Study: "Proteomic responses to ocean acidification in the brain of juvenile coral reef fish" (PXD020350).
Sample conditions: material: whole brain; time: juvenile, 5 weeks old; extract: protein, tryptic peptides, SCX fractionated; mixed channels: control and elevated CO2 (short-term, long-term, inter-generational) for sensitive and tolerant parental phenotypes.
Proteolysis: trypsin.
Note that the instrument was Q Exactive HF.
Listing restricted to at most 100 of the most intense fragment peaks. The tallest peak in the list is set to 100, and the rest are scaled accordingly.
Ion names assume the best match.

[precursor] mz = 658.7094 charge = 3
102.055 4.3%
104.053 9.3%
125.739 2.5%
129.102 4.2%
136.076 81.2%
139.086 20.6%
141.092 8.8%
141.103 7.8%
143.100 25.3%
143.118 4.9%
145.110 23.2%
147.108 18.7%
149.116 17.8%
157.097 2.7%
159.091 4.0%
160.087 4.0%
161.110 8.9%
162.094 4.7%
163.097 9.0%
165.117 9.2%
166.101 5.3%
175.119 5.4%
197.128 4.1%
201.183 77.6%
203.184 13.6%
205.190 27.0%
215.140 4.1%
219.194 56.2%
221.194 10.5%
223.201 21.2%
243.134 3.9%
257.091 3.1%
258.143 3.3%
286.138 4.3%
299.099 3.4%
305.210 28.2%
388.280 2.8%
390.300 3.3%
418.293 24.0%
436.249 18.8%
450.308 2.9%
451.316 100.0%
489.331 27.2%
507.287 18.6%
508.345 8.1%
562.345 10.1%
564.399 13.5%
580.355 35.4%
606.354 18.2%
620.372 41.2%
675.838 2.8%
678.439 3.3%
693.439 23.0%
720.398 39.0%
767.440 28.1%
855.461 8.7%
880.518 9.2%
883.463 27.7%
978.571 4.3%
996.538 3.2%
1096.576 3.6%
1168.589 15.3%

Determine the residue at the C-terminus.
Lysine [K].

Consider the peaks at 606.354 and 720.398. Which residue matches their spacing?
Gap of 114.044 observed, consistent with residue mass 114.043 for asparagine (N).

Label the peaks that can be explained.
* 102.06 = imm(E)
* 104.05 = imm(M)
* 136.08 = imm(Y)
* 286.14 = int(IDG)
* 305.21 = whole tag
* 436.25 = b1
* 451.32 = y1
* 507.29 = b2
* 562.35 = y2-H2O
* 580.36 = y2
* 606.35 = b3
* 693.44 = y3
* 720.40 = b4
* 855.46 = a5
* 883.46 = b5
* 978.57 = y6
* 996.54 = b6
* 1168.59 = b8

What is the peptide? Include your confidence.
[iTRAQ8plex]-MAVNYIDGILEK[iTRAQ8plex], 99%

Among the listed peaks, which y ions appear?
y1, y2, y3 and y6.